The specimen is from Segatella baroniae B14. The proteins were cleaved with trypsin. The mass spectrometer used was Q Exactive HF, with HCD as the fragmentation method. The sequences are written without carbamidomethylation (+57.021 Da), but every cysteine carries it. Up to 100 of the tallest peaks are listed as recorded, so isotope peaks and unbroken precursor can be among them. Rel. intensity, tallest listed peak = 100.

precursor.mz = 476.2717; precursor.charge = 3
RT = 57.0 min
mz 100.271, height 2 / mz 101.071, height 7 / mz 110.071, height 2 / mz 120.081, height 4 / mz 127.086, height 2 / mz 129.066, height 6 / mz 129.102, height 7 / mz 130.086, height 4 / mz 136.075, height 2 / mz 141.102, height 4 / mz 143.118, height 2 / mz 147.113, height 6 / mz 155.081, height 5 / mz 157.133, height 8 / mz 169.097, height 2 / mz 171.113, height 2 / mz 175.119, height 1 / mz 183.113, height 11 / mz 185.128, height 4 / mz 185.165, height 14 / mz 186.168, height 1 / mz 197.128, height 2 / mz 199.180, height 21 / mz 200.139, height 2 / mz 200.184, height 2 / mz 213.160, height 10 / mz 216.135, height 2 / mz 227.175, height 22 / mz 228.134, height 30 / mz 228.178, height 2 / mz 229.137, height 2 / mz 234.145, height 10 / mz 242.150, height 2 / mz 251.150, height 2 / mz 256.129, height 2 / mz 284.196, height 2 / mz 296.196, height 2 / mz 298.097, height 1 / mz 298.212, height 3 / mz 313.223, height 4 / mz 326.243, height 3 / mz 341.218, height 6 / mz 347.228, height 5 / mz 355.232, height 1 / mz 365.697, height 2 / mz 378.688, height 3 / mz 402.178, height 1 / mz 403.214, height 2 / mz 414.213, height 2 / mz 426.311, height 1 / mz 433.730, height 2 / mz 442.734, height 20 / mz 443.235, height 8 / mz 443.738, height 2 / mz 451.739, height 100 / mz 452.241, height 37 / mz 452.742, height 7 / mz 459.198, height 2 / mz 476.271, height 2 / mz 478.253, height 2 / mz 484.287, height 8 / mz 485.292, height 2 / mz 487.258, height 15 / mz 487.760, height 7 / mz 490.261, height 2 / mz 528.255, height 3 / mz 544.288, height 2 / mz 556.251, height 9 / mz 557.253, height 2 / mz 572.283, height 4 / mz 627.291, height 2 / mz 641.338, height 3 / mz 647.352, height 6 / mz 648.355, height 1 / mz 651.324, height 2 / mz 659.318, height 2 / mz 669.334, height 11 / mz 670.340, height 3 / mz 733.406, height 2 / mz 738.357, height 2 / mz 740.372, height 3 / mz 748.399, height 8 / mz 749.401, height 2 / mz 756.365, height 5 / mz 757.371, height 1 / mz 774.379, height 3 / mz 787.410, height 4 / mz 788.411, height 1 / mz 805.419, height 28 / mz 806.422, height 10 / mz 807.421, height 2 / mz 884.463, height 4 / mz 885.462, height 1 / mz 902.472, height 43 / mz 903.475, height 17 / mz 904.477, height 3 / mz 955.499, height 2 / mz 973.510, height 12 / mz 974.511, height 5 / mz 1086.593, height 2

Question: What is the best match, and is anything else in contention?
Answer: GAVLLAPGTYHLSK (prob. 0.99)

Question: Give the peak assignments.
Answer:
a_2 101.071
imm H 110.071
int PG-CO 127.086
b_2 129.066
y_1-H2O 129.102
y_1-NH3 130.086
imm Y 136.075
int AP-CO 141.102
int AV-CO 143.118
y_1 147.113
int PG 155.081
int LA-CO 157.133
int AP 169.097
int AV 171.113
int LA 185.128
int VL-CO 185.165
int VL-CO isotope 186.168
int LL-CO 199.180
a_3 200.139
int LL-CO isotope 200.184
int VL 213.160
y_2-H2O 216.135
int LL 227.175
b_3 228.134
int LL isotope 228.178
b_3 isotope 229.137
y_2 234.145
int HL 251.150
int PGT 256.129
int AVL 284.196
int LLA 298.212
a_4 313.223
int VLL 326.243
b_4 341.218
y_3 347.228
y_6-H2O^2 365.697
int TYH 402.178
y_7^2 403.214
int YHL 414.213
y_8-H2O^2 442.734
y_8-H2O^2 isotope 443.235
y_8-H2O^2 2nd isotope 443.738
y_8^2 451.739
y_8^2 isotope 452.241
y_8^2 2nd isotope 452.742
int GTYH 459.198
p^3 476.271
y_9-H2O^2 478.253
y_4 484.287
y_4 isotope 485.292
y_9^2 487.258
y_9^2 isotope 487.760
int PGTYH 556.251
int PGTYH isotope 557.253
y_5 647.352
y_5 isotope 648.355
int PGTYHL 669.334
int PGTYHL isotope 670.340
y_6 748.399
y_6 isotope 749.401
y_7-H2O 787.410
y_7-H2O isotope 788.411
y_7 805.419
y_7 isotope 806.422
y_7 2nd isotope 807.421
y_8-H2O 884.463
y_8-H2O isotope 885.462
y_8 902.472
y_8 isotope 903.475
y_8 2nd isotope 904.477
y_9-H2O 955.499
y_9 973.510
y_9 isotope 974.511
y_10 1086.593

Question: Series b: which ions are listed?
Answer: b2, b3 and b4.

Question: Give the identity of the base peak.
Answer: m/z 451.739 is assigned as y_8^2, that is, the last 8 residues (PGTYHLSK), charge 2+.

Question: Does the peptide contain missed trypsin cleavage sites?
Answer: There are none.